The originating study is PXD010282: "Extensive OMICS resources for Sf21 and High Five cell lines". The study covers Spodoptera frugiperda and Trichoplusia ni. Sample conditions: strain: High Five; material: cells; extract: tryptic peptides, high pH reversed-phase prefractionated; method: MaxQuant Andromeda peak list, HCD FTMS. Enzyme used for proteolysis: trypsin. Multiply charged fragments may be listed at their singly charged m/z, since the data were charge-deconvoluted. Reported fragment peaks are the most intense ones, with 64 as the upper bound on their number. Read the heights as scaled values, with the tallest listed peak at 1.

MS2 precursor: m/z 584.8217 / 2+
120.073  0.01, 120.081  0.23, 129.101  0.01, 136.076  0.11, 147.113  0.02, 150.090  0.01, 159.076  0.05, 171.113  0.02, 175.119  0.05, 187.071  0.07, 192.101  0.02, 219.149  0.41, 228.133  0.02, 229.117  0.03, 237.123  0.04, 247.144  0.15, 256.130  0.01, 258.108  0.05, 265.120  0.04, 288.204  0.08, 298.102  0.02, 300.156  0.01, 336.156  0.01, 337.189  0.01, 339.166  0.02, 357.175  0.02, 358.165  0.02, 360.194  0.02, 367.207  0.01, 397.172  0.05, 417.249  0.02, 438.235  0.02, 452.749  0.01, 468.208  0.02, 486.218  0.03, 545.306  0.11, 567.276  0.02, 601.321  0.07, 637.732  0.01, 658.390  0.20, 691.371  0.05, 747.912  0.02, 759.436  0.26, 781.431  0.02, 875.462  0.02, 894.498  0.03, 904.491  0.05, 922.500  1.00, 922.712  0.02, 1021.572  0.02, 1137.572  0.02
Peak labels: 175.119 is y1 | 288.204 is y2 | 417.249 is y3 | 545.306 is y4 | 658.390 is y5 | 759.436 is y6 | 922.500 is y7 | 1021.572 is y8 | 247.144 is b2 | 904.491 is y7-H2O | 452.749 is y7-H2O++ | 219.149 is a2 | 237.123 is internal-YT-CO | 258.108 is internal-QE | 265.120 is internal-YT | 120.081 is immonium F | 136.076 is immonium Y
Assignment: FVYTLQELR (firm)
Mods: none
Elemental formula: C55H85N13O15
Monoisotopic mass: 1167.6288 Da
Error: +0.0 ppm
Intensity explained: 77%
Bonds covered: 8 of 8
Residues whose order the peaks leave open: none